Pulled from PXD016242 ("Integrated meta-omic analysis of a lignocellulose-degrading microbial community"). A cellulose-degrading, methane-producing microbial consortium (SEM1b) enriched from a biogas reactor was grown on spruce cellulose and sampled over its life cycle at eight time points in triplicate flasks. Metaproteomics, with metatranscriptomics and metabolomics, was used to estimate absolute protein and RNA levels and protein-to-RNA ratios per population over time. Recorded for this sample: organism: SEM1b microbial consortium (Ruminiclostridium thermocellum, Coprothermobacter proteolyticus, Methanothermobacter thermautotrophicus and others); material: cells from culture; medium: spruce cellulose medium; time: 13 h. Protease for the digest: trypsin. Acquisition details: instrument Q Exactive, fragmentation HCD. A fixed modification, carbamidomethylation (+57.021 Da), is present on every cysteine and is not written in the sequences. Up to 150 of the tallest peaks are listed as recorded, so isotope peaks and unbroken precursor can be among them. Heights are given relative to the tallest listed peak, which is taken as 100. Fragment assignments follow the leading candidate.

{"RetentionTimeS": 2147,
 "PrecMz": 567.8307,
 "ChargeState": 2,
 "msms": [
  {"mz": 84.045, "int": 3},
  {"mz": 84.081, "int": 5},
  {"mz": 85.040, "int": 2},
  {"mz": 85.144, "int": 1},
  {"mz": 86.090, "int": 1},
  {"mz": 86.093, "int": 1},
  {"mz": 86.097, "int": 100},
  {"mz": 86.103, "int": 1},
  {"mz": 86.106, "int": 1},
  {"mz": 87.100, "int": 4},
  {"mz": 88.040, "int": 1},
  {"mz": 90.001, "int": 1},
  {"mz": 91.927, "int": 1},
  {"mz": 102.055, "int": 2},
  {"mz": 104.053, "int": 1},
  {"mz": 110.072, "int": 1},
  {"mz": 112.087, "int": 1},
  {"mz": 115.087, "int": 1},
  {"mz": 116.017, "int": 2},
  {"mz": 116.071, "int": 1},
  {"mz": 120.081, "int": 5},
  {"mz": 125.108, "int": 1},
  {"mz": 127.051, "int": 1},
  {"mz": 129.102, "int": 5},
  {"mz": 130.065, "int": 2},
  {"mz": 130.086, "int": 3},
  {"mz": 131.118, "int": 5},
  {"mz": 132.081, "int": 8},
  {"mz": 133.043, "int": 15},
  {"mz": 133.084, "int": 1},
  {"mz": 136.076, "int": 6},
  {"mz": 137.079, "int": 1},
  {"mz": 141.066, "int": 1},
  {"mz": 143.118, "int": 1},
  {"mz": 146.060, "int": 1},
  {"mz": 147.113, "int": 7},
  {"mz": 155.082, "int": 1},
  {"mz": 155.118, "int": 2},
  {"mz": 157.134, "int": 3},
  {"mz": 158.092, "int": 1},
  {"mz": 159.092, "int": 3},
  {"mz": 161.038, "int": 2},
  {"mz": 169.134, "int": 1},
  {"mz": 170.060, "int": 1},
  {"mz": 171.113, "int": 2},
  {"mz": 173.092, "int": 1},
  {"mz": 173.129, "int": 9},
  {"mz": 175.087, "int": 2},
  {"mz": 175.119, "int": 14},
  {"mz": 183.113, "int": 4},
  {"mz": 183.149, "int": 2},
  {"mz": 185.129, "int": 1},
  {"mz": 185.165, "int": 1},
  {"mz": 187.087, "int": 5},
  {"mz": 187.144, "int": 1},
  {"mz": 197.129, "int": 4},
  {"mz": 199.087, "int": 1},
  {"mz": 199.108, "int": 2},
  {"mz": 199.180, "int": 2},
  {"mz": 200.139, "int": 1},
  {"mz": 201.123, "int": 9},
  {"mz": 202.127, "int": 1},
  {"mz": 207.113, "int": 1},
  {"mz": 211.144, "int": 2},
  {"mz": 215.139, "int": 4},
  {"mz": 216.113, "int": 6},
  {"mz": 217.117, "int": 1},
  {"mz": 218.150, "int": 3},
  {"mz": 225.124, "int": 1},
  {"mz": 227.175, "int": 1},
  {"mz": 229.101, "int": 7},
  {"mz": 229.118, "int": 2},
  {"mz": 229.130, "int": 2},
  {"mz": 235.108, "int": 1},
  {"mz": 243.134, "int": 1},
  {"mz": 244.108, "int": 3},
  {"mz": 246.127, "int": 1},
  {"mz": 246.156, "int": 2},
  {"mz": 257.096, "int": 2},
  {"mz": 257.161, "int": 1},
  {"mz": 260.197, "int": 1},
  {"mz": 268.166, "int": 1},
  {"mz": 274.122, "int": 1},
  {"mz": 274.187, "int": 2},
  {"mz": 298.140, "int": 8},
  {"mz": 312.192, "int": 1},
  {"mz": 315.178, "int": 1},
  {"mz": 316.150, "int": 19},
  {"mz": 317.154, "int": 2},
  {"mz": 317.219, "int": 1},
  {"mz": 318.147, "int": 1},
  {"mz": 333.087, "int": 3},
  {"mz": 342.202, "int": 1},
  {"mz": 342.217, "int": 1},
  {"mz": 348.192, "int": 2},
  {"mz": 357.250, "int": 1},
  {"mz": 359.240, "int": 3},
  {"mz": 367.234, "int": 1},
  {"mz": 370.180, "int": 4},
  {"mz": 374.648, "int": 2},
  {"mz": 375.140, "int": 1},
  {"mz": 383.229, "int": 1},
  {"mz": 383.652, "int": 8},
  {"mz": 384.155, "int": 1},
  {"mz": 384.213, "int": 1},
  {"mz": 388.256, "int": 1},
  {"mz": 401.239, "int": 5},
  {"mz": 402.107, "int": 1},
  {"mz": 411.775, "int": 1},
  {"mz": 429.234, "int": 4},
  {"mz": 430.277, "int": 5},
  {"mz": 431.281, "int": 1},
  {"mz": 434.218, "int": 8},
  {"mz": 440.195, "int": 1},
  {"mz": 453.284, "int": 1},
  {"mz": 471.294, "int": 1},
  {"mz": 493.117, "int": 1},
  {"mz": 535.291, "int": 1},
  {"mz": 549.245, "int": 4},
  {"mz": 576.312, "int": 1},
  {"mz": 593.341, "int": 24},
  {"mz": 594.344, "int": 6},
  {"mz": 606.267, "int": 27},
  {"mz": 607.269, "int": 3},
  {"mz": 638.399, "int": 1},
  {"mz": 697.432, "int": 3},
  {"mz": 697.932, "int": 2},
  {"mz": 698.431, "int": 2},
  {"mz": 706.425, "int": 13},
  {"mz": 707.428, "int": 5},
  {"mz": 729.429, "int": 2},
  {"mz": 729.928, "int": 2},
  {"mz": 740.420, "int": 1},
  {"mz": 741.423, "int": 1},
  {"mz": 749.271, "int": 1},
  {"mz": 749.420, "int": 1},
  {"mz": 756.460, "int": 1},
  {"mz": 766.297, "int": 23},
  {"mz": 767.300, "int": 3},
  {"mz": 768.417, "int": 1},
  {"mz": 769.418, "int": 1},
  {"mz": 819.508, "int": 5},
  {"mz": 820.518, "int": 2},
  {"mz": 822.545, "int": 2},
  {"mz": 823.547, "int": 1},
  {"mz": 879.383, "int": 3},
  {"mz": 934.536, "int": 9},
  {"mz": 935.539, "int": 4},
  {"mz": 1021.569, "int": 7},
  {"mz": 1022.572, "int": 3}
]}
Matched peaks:
- immonium L/I, 86.097
- immonium L/I 13C, 87.100
- immonium D, 88.040
- immonium R-NH3, 112.087
- immonium Y, 136.076
- immonium Y 13C, 137.079
- int(AL-CO), 157.134
- y1-NH3, 158.092
- a2, 173.129
- y1, 175.119
- b2-H2O, 183.113
- int(AL), 185.129
- int(LI-CO), 199.180
- b2, 201.123
- b2 13C, 202.127
- int(YA-CO), 207.113
- int(LI), 227.175
- int(DL), 229.118
- y2-NH3, 229.130
- int(YA), 235.108
- y2, 246.156
- b3-H2O, 298.140
- b3, 316.150
- b3 13C, 317.154
- int(DLI), 342.202
- y3-NH3, 342.217
- int(IYA), 348.192
- y3, 359.240
- a4, 401.239
- b4, 429.234
- y4, 430.277
- y4 13C, 431.281
- y5-NH3, 576.312
- y5, 593.341
- y5 13C, 594.344
- y6, 706.425
- y6 13C, 707.428
- y7, 819.508
- y7 13C, 820.518
- y8, 934.536
- y8 13C, 935.539
- y9, 1021.569
- y9 13C, 1022.572
Matches:
1. LSDLIYALAR (99%)
Modifications: none
Calculated monoisotopic mass: 1133.6445 Da
Mass error: +2.1 ppm
Intensity explained: 52%
Cleavages seen: 9 of 9
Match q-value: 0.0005
Protein: Corrinoid adenosyltransferase (SAMN05660923_01478, A0A1H2XLF7)
Location: 154-163
Taxon: Tepidimicrobium xylanilyticum